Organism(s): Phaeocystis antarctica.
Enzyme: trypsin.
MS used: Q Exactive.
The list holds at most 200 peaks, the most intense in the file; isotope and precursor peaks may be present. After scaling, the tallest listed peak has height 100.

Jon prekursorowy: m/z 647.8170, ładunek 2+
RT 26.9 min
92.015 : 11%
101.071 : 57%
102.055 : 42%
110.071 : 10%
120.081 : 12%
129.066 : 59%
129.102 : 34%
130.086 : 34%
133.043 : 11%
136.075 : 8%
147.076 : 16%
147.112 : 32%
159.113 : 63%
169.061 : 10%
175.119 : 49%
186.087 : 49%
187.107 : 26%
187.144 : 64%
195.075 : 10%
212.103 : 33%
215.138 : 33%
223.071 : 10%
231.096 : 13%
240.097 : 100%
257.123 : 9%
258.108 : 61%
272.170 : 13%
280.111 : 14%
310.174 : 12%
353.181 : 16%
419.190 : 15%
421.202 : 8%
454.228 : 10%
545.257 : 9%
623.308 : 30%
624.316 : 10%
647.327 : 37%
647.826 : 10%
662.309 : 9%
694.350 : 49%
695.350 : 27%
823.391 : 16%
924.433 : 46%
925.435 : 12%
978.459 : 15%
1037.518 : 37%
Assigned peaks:
ion	m/z
y1	147.112
y2	310.174
y5	623.308
y6	694.350
y7	823.391
y8	924.433
y9	1037.518
b2	258.108
y1-H2O	129.102
y1-NH3	130.086
y3-NH3	421.202
b2-H2O	240.097
b3-H2O	353.181
b4-H2O	454.228
a1	102.055
int. AG	129.066
int. GQ	186.087
int. LT-CO	187.144
int. LT	215.138
int. TE	231.096
int. QQ	257.123
immonium Q	101.071
immonium Y	136.075
y5 isotope	624.316
y6 isotope	695.350
y8 isotope	925.435
First choice: EQLTEAGQQYK
Confidence: 99%
Other possibilities: n/a
PTMs: none; Elemental formula: C55H87N15O21; Calculated monoisotopic mass: 1293.6201 Da; Precursor mass error: -0.5 ppm; Bond coverage: 7 of 10; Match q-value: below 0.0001; From protein: glycine--tRNA ligase (PANT1444_LOCUS16944, A0A7S0HU55); Protein's organism: Phaeocystis antarctica